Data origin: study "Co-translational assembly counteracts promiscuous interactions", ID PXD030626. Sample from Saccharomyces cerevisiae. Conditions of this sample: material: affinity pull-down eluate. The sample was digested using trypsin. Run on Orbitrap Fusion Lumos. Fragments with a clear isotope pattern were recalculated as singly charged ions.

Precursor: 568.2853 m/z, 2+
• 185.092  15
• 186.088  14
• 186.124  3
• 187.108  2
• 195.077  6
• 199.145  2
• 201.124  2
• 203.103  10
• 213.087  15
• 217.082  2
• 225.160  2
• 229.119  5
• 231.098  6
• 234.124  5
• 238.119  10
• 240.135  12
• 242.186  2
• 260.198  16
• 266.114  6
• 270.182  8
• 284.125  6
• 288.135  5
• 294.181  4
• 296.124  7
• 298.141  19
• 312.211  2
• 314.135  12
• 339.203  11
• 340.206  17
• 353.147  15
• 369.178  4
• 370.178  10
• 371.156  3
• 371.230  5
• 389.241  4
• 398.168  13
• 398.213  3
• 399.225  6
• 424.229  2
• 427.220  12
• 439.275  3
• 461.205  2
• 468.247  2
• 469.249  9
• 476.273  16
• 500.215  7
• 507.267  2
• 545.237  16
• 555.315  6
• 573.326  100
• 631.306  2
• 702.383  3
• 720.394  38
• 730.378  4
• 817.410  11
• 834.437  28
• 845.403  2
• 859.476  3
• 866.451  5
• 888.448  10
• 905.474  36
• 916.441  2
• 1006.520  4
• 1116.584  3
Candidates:
1. ETANFPSELK (confident, 99%)
Calculated monoisotopic mass: 1134.5557 Da | Mass error: +0.3 ppm | Intensity explained: 66% | Observed mass: 1134.556 Da | Order not fixed by the main ion series: L9-K10
Fragment assignments: 260.198 is y2+, 389.241 is y3+, 476.273 is y4+, 573.326 is y5+, 720.394 is y6+, 834.437 is y7+, 905.474 is y8+, 1006.520 is y9+, 231.098 is b2+, 242.186 is y2-H2O+, 371.230 is y3-H2O+, 555.315 is y5-H2O+, 702.383 is y6-H2O+, 817.410 is y7-NH3+, 888.448 is y8-NH3+, 213.087 is b2-H2O+, 284.125 is b3-H2O+, 398.168 is b4-H2O+, 545.237 is b5-H2O+, 203.103 is a2+, 185.092 is PS internal, 186.088 is AN internal, 217.082 is SE internal, 296.124 is PSE-H2O internal, 314.135 is PSE internal, 427.220 is PSEL internal, 461.205 is FPSE internal